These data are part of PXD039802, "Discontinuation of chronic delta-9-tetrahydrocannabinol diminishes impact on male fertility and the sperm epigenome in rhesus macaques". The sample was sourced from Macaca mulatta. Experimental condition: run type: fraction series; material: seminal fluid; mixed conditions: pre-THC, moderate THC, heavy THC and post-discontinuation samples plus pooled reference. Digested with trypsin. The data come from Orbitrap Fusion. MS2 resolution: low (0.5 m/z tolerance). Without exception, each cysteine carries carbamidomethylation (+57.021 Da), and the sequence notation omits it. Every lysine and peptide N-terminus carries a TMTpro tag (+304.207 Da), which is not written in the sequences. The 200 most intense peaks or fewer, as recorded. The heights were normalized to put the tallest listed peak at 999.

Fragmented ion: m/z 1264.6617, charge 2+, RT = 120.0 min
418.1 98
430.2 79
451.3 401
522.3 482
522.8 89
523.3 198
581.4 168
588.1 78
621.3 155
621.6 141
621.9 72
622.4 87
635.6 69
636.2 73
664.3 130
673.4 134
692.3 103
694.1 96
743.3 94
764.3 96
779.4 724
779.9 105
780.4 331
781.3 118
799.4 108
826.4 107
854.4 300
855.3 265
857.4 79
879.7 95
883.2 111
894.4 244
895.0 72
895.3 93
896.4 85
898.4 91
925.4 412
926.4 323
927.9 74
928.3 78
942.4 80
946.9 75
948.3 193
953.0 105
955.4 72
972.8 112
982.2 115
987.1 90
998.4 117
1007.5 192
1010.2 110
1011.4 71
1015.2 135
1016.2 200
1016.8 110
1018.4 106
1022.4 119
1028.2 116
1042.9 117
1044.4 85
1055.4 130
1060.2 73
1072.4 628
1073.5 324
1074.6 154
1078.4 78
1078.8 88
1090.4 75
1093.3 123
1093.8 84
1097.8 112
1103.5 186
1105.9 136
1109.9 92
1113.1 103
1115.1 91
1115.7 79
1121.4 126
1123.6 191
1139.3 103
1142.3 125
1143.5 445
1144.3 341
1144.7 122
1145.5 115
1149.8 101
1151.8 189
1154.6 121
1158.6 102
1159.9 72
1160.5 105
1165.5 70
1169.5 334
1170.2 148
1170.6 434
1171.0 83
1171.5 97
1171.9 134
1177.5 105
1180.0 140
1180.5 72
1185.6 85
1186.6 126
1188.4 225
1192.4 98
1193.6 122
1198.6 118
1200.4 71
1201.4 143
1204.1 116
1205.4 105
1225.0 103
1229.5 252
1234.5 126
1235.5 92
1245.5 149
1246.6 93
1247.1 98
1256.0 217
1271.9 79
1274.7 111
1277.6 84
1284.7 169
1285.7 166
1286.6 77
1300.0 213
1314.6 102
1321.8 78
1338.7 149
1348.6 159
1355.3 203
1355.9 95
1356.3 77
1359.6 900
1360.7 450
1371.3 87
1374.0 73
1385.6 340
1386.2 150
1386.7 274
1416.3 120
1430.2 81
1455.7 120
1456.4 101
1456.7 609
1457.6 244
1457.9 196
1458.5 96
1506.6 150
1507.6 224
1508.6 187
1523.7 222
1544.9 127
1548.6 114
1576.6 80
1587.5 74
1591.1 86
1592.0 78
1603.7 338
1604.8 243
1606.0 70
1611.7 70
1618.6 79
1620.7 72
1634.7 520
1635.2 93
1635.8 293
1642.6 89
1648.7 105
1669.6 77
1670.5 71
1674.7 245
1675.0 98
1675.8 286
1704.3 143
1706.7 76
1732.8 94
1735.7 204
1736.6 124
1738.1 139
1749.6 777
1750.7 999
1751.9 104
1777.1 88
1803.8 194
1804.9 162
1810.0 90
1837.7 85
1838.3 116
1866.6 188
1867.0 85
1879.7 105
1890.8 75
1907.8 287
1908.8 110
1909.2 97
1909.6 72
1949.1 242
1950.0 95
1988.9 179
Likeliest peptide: LYGSEAFATDFQDSAVAK - almost certain, 99%
Modifications: only the fixed ones; Chemical formula: C102[13C]14H176N22[15N]4O36; Theoretical neutral mass: 2527.3092 Da; Error: -0.1 ppm; Share of listed intensity explained: 37%; Cleavages seen: 15 of 17; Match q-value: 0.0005; Measured neutral mass: 2527.309 Da; Stretches of unproven order: L1-Y2, G3-S4
Peak labels: y(1) 451.3; y(2) 522.3; b(2) 581.4; y(3) 621.3; y(4) 692.3; y(5) 779.4; a(5) 826.4; b(5) 854.4; y(6) 894.4; b(6) 925.4; y(7) 1022.4; b(7) 1072.4; b(7) 13C 1073.5; b(8) 1143.5; b(8) 13C 1144.3; y(8) 1169.5; y(9) 1284.7; y(9) 13C 1285.7; b(10) 1359.6; b(10) 13C 1360.7; y(10) 1385.6; y(11) 1456.7; y(11) 13C 1457.6; b(11) 1506.6; y(12) 1603.7; y(12) 13C 1604.8; b(12) 1634.7; b(13) 1749.6; b(13) 13C 1750.7; y(14) 1803.8; y(14) 13C 1804.9; b(15) 1907.8; b(15) 13C 1908.8